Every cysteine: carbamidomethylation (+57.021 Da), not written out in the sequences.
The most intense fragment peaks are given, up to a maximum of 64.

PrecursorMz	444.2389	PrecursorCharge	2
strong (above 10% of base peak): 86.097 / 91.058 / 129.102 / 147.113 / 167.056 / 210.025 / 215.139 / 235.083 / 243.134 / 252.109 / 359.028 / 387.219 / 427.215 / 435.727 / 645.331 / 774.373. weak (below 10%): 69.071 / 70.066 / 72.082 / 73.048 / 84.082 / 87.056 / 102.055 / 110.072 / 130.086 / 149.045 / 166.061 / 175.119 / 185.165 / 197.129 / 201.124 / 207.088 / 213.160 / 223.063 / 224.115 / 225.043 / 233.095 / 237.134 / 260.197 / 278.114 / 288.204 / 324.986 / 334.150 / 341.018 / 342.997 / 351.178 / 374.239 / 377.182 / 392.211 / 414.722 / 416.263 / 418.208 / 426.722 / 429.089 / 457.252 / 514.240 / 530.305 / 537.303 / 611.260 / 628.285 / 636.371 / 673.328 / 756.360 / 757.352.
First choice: QDNRNLK [80%]
Neutral mass: 886.463 Da
Identified fragments:
84.082: K-NH3 immonium
86.097: L/I immonium
87.056: N immonium
129.102: y1-H2O
130.086: y1-NH3
147.113: y1
260.197: y2
374.239: y3
435.727: precursor-NH3++
514.240: b4
611.260: b5-NH3
628.285: b5

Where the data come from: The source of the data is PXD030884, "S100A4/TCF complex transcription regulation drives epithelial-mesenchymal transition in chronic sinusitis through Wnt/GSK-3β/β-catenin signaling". Organism(s): Homo sapiens. Experimental condition: material: nasal mucosa tissue; clinical group: chronic rhinosinusitis. Enzyme used for proteolysis: trypsin. Instrument and fragmentation method: Q Exactive HF, HCD.